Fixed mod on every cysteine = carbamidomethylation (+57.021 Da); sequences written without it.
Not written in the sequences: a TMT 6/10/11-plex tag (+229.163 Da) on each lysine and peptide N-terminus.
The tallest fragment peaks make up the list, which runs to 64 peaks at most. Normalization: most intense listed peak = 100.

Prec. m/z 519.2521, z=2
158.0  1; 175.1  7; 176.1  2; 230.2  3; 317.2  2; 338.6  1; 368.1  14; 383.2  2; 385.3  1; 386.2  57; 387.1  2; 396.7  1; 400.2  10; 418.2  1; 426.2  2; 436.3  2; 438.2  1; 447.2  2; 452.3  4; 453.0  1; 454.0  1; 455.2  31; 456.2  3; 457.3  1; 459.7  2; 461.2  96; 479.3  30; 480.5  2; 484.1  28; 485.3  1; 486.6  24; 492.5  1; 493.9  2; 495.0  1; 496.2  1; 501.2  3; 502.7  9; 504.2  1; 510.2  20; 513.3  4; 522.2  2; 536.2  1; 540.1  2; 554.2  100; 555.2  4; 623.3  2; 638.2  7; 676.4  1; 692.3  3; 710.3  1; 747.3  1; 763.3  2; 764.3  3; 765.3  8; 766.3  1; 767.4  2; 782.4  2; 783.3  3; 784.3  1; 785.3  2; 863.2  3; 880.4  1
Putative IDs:
  SS[+79.9663]PGPGAR | 98%
PTMs: phosphorylation on S2 | Precursor mass error: -0.9 ppm | Matched intensity: 49% | Bond coverage: 4 of 7 | Source protein: Zinc finger protein ZFPM1 (ZFPM1, Q8IX07) | Organism: Homo sapiens
Ions assigned: 175.1: y1 | 400.2: y4 | 554.2: y6 | 317.2: b1 | 484.1: b2 | 638.2: b4 | 863.2: b7 | 383.2: y4-NH3 | 623.3: y7-H3PO4 | 386.2: b2-H3PO4 | 540.1: b4-H3PO4 | 765.3: b7-H3PO4 | 764.3: a6 | 510.2: parent-H2O(2+) | 387.1: b2-H3PO4 13C | 485.3: b2 13C | 555.2: y6 13C | 766.3: b7-H3PO4 13C

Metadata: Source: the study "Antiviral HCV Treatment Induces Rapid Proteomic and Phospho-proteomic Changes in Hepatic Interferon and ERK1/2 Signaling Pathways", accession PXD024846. Sample source (organism): Homo sapiens. Recorded for this sample: material: liver biopsy; clinical group: chronic hepatitis C virus infection; treatment: before and after direct-acting antiviral therapy mixed in TMT plex. The instrument used was Orbitrap Fusion. MS2 resolution: low (0.5 m/z tolerance).